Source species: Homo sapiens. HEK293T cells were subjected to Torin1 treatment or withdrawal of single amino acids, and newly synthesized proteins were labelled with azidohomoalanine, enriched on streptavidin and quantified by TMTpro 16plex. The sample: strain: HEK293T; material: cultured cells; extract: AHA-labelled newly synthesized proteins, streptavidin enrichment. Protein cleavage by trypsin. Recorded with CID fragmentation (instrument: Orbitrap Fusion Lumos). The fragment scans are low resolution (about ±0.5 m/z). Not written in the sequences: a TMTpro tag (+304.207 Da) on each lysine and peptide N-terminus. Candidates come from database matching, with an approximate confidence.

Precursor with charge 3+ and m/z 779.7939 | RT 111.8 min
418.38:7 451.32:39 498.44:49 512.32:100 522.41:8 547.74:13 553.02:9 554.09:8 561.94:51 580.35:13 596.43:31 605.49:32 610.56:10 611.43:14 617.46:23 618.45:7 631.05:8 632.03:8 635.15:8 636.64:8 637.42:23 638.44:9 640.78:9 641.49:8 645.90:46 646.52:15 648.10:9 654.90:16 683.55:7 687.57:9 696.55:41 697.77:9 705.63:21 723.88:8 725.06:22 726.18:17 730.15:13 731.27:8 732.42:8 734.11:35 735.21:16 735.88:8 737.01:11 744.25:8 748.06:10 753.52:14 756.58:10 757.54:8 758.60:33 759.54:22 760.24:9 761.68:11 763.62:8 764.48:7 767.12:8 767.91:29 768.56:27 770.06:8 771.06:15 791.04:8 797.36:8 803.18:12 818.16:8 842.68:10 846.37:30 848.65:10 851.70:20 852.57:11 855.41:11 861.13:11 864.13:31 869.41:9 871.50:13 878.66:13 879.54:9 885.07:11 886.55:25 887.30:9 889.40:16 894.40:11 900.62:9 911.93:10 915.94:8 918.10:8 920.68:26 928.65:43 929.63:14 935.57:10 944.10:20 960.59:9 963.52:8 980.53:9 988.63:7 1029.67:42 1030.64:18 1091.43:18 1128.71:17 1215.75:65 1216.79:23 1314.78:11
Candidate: IAQPGDHVSVTGIFLPILR, 0.99
Formula: C102[13C]7H178N26[15N]2O28
Calculated mass: 2336.3541 Da
Mass error: +2.5 ppm
Intensity explained: 50%
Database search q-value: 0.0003
Protein's organism: Homo sapiens
Observed mass: 2336.360 Da
Residues the ladder does not order: A2-Q3, P4-D6, P16-R19
Fragment matches: 418.38 b1, 498.44 y4, 512.32 b7^2+, 561.94 b8^2+, 596.43 b9-H2O^2+, 605.49 b9^2+, 611.43 y5, 617.46 b3, 618.45 b3 isotope, 645.90 b10-H2O^2+, 654.90 b10^2+, 696.55 b11-H2O^2+ or b4-H2O, 705.63 b11^2+, 734.11 b12^2+, 753.52 b5-H2O, 758.60 y6, 861.13 y16^2+, 864.13 b14^2+, 871.50 y7, 886.55 b6, 920.68 b15^2+, 928.65 y8, 929.63 y8 isotope, 1029.67 y9, 1030.64 y9 isotope, 1128.71 y10, 1215.75 y11, 1216.79 y11 isotope, 1314.78 y12